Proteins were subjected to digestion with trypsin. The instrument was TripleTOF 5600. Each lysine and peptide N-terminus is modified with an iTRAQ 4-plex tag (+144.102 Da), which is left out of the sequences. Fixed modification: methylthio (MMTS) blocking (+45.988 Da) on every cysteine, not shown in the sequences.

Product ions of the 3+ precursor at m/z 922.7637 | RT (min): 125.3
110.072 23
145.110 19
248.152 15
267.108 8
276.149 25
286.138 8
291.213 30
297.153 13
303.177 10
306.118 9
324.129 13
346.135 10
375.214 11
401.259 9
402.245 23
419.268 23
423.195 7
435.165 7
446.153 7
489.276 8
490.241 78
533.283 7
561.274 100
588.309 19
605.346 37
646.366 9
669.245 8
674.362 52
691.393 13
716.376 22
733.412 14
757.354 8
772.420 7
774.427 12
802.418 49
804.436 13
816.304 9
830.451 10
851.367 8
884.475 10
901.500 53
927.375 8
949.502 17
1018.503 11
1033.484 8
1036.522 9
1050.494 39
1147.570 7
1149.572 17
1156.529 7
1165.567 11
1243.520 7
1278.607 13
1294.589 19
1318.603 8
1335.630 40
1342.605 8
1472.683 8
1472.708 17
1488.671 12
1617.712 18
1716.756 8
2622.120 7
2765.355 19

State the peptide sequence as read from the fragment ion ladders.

Neutral mass 2765.269 Da (precursor m/z 922.7637, 3+).

With water plus a proton (19.018) as the starting point, the y ladder from the C-terminus reads:
y1 291.213: +272.195 = K(+144.10)
y2 419.268: +128.055 = Q
y3 605.346: +186.078 = W
y4 733.412: +128.066 = Q
y5 804.436: +71.024 = A
y6 901.500: +97.064 = P
y7 1050.494: +148.994 = C(+45.99)
y8 1149.572: +99.078 = V
y9 1278.607: +129.035 = E
y10 1335.630: +57.023 = G
y11 1472.683: +137.053 = H
From the final y ion to the whole peptide (MH+): 1293.59 = a gap that this step does not resolve

Stepping through the b ions from the N-terminus, beginning from a proton (1.007):
b1 276.149: +275.142 = M with the terminal +144.10
b2 375.214: +99.065 = V
b3 490.241: +115.027 = D
b4 561.274: +71.033 = A
b5 674.362: +113.088 = L/I
b6 802.418: +128.056 = Q
b7 949.502: +147.084 = F
b8 1036.522: +87.020 = S
b9 1165.567: +129.045 = E
b? 1488.671: +323.104 = a gap that this step does not resolve
b? 1617.712: +129.041 = E

Given the precursor mass, the b ion at 1165.567 and the y ion at 1472.683 break bonds that are 129.03 apart: E

The matching peptide is MVDALQFSEEHGEVCPAQWQK; 2765.286 Da is its calculated mass. The steps do not tell L from I, so the letters chosen there are not shown by the ladders.

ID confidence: 99%
Peak identities: 291.213 y1, 419.268 y2, 605.346 y3, 303.177 y3 2+, 733.412 y4, 804.436 y5, 901.500 y6, 1050.494 y7, 1149.572 y8, 1278.607 y9, 1335.630 y10, 1472.683 y11, 276.149 b1, 375.214 b2, 490.241 b3, 561.274 b4, 674.362 b5, 802.418 b6, 949.502 b7, 1036.522 b8, 1165.567 b9, 1294.589 b10, 1488.671 b12, 1617.712 b13, 401.259 y2-H2O, 402.245 y2-NH3, 716.376 y4-NH3, 884.475 y6-NH3, 1033.484 y7-NH3, 1318.603 y10-NH3, 1018.503 b8-H2O, 1147.570 b9-H2O, 248.152 a1, 533.283 a4, 646.366 a5, 774.427 a6, 267.108 int EH, 286.138 int VDA, 297.153 int PAQ, 306.118 int EHG-H2O, 324.129 int EHG, 423.195 int HGEV, 446.153 int CPAQ, 110.072 imm. H